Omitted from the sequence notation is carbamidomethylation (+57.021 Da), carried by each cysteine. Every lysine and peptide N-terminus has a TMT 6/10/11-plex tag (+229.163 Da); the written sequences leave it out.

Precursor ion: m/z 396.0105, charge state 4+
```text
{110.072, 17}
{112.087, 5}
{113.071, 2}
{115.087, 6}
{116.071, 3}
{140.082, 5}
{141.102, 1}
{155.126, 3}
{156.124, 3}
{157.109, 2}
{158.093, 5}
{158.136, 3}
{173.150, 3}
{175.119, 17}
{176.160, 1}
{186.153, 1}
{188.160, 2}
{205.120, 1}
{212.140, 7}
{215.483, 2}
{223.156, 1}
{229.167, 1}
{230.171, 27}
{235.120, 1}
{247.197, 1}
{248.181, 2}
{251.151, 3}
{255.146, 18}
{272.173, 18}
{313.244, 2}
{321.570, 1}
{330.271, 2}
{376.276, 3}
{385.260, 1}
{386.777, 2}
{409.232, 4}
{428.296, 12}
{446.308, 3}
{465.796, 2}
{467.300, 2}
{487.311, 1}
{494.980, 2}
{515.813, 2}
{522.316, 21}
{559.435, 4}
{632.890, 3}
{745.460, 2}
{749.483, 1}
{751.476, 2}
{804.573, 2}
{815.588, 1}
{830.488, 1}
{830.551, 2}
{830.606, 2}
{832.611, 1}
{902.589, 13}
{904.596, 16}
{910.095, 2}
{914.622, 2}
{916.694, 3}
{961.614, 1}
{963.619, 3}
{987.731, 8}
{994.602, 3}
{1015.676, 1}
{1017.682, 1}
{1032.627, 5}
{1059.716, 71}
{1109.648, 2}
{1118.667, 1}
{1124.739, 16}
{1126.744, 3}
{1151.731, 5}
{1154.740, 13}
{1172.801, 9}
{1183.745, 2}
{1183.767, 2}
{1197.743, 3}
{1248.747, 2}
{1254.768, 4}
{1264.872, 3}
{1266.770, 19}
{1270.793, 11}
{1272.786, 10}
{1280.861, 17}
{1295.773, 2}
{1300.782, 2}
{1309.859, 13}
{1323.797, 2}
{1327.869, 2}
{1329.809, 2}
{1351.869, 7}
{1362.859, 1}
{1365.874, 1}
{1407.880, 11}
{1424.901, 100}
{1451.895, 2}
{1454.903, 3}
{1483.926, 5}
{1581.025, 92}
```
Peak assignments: y1 = 175.119, y2 = 272.173, y3 = 409.232, y3(2+) = 205.120, y4 = 522.316, y6 = 994.602, b3 = 1059.716, b4 = 1172.801, b5 = 1309.859, y1-H2O = 157.109, y1-NH3 = 158.093, y2-NH3 = 255.146, a1 = 559.435, a2 = 916.694, prec = 1581.025, imm H = 110.072, imm R-NH3 = 112.087, intact tag = 230.171
Proposed peptides: {"KKDLHPR": "99%"}
Modified residues: only the fixed ones
Intensity explained: 45%
Protein: U5 small nuclear ribonucleoprotein 200 kDa helicase (SNRNP200, O75643)
Precursor neutral mass: 1580.013 Da

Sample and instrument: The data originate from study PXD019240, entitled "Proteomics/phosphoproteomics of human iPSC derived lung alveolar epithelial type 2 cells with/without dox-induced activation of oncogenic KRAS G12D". The biological material was derived from Homo sapiens. Sample conditions: strain: iPSC line with NKX2-1 GFP and SFTPC tdTomato reporters; material: iPSC-derived alveolar epithelial type 2 cells; genotype: doxycycline-inducible KRAS G12D in AAVS1; extract: whole proteome; tmt mix: doxycycline vs vehicle. Proteolysis was carried out with trypsin. MS used: Q Exactive HF-X. These are deconvoluted peaks, so an ion of higher charge, the precursor included, can appear at its 1+ m/z.